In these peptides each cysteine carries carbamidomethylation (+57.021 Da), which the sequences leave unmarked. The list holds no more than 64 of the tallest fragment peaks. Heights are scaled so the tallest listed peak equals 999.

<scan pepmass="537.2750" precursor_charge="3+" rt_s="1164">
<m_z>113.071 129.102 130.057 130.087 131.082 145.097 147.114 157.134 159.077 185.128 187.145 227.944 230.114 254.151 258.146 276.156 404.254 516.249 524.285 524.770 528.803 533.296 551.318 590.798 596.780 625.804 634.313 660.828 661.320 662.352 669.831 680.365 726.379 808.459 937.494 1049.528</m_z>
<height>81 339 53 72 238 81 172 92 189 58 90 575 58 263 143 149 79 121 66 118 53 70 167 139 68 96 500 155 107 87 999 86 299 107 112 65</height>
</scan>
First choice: GTLASDQEKEFKEK
Reliability: confident
Modified residues: none
Precursor error: +2.3 ppm
Share of listed intensity explained: 79%
Cleavages seen: 11 of 13
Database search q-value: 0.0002
Observed mass: 1608.803 Da
Residues the ladder does not order: G1-T2, D6-Q7
What each peak is:
y1-H2O: 129.102
y1-NH3: 130.087
a2: 131.082
y1: 147.114
internal LA-CO: 157.134
b2: 159.077
internal LA: 185.128
b3-H2O: 254.151
y2-H2O: 258.146
y2: 276.156
y3: 404.254
y8-H2O²⁺: 524.285
y8-NH3²⁺: 524.770
y4: 551.318
y9²⁺: 590.798
y10-NH3²⁺: 625.804
y10²⁺: 634.313
y11-H2O²⁺: 660.828
y11-NH3²⁺: 661.320
y5-H2O: 662.352
y11²⁺: 669.831
y5: 680.365
y12²⁺: 726.379
y6: 808.459
y7: 937.494

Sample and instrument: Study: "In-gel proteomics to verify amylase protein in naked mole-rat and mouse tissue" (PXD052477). Species in the dataset: Mus musculus and Heterocephalus glaber. Sample details: extract: in-gel tryptic digest. Protein digestion was performed with trypsin. Instrument: Orbitrap Exploris 480, HCD.